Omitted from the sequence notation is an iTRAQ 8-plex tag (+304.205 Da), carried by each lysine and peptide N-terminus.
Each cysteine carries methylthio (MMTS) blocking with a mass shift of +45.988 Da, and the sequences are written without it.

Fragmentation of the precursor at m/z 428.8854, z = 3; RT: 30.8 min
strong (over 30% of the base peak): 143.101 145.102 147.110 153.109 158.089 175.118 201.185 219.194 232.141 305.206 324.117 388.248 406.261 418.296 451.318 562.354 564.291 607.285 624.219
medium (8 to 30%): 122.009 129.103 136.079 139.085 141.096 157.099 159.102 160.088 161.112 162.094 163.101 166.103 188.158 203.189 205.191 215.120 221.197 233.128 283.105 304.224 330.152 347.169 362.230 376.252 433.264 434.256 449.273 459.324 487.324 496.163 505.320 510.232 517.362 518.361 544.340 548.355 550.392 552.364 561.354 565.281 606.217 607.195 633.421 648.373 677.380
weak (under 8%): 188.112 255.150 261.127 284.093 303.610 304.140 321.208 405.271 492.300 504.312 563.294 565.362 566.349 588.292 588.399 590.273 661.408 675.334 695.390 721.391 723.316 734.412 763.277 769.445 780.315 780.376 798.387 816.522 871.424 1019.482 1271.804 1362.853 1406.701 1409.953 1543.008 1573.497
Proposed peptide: TVGVQGDCR (99%)
PTMs: only the fixed ones; Chemical formula: C44[13C]7H89N16[15N]O17S2; Theoretical neutral mass: 1283.6269 Da; Precursor error: +5.8 ppm; Source protein: GMP synthase [glutamine-hydrolyzing] (GMPS, P49915); Residues: 516-524; Residues whose order the peaks leave open: G6-D7
Fragment ions: 175.118 (y1) | 324.117 (y2) | 496.163 (y4) | 624.219 (y5) | 780.315 (y7) | 406.261 (b1) | 505.320 (b2) | 562.354 (b3) | 661.408 (b4) | 606.217 (y5-H2O) | 607.195 (y5-NH3) | 303.610 (y5-H2O 2+) | 763.277 (y7-NH3) | 487.324 (b2-H2O) | 544.340 (b3-H2O) | 633.421 (a4)

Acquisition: This sample is of Homo sapiens origin. Sample conditions: strain: Calu-3; material: cells. The digestion used trypsin. Data acquired on TripleTOF 5600.